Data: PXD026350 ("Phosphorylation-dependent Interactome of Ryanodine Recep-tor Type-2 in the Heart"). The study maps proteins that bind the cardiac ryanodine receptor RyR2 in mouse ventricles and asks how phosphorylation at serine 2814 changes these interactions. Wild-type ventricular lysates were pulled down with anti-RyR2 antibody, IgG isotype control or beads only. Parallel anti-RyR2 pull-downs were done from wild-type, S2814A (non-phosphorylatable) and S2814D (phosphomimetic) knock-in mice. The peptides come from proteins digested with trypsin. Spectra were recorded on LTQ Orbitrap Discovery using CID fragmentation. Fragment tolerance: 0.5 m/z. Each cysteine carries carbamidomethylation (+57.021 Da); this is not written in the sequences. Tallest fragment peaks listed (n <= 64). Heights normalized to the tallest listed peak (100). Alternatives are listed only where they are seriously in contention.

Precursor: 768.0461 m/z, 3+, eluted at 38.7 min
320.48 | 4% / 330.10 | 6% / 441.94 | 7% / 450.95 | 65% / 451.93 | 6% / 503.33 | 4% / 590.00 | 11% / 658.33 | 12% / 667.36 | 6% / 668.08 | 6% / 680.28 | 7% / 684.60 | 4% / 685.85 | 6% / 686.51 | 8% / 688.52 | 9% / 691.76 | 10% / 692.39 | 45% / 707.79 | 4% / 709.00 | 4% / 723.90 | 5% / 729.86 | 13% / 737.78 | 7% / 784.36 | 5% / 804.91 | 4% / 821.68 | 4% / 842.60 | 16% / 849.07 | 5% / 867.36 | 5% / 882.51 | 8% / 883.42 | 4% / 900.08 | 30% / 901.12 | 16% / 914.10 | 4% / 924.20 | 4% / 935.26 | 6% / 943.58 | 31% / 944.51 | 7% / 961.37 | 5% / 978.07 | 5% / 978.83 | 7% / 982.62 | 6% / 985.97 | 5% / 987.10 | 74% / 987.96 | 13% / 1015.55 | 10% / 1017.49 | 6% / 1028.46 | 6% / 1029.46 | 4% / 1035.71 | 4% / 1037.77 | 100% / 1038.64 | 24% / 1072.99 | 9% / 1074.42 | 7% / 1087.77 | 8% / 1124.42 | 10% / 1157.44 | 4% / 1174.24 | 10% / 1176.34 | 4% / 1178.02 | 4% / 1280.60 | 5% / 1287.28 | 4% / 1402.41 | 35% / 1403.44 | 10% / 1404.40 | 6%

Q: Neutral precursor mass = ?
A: A neutral mass of 2301.116 Da follows from (m/z − 1.00728) × 3.

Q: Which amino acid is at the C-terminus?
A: K = lysine.

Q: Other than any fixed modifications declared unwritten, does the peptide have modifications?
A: No modifications to list.

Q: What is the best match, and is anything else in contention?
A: DLTSSDTFKEYDPDGKGVISK
Match confidence: 99%

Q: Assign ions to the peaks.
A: 503.33: y5, 688.52: y7, 450.95: y9^2+, 1015.55: y10, 590.00: y11^2+, 842.60: y15^2+, 900.08: y16^2+, 943.58: y17^2+, 987.10: y18^2+, 658.33: y18^3+, 1037.77: y19^2+, 729.86: y20^3+, 867.36: b8, 1124.42: b10, 1402.41: b12, 882.51: y9-H2O, 1403.44: b12 13C